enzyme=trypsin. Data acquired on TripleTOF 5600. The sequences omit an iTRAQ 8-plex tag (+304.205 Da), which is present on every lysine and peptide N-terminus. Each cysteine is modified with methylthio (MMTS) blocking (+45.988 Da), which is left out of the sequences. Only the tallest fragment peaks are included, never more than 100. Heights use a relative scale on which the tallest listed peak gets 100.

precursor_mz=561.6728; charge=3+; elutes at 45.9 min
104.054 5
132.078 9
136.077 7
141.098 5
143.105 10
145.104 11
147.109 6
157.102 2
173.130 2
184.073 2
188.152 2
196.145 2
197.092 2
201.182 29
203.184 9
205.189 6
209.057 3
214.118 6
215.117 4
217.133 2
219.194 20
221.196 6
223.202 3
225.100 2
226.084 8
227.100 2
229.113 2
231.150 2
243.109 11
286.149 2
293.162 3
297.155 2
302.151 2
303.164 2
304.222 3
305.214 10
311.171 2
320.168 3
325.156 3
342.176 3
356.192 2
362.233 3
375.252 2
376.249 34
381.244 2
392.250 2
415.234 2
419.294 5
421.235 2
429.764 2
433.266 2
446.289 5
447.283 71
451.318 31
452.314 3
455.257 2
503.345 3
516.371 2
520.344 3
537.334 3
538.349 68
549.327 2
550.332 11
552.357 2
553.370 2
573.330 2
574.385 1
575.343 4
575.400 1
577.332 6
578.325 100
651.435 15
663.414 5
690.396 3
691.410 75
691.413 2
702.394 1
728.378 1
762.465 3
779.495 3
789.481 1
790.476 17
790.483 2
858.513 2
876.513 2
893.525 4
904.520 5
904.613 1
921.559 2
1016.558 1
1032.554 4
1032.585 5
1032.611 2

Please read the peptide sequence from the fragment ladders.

The precursor, m/z 561.6728 with charge state 3+, has neutral mass 1681.997 Da.

Series: y; read from: C-terminus; start: water plus a proton (19.018):
y1 451.318: +432.300 = K(+304.21)
y2 538.349: +87.031 = S
y3 651.435: +113.086 = L/I
y4 779.495: +128.060 = Q
y5 893.525: +114.030 = N
From the last y ion to the intact peptide (MH+): 789.48 = an unread stretch

b ions, from the N-terminus, starting at a proton (1.007):
b1 376.249: +375.242 = A with the terminal +304.21
b2 447.283: +71.034 = A
b3 578.325: +131.042 = M
b4 691.410: +113.085 = L/I
b5 790.483: +99.073 = V
b6 904.520: +114.037 = N
b7 1032.585: +128.065 = Q
Gap from the last b ion to MH+ - H2O: 632.41 = an unread stretch

The matching sequence is AAMIVNQLSK, which has a calculated mass of 1682.001 Da. The steps do not tell L from I, so the letters chosen there are not shown by the ladders.

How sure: confident, 99%
Assignments: 451.318 [y1], 538.349 [y2], 651.435 [y3], 779.495 [y4], 893.525 [y5], 376.249 [b1], 447.283 [b2], 578.325 [b3], 691.410 [b4], 790.483 [b5], 904.520 [b6], 1032.585 [b7], 520.344 [y2-H2O], 762.465 [y4-NH3], 381.244 [y4-H2O^2], 876.513 [y5-NH3], 419.294 [a2], 550.332 [a3], 663.414 [a4], 214.118 [internal VN], 243.109 [internal NQ], 342.176 [internal VNQ], 356.192 [internal NQL], 415.234 [internal AMIV], 455.257 [internal IVNQ], 104.054 [immonium M], 305.214 [whole tag]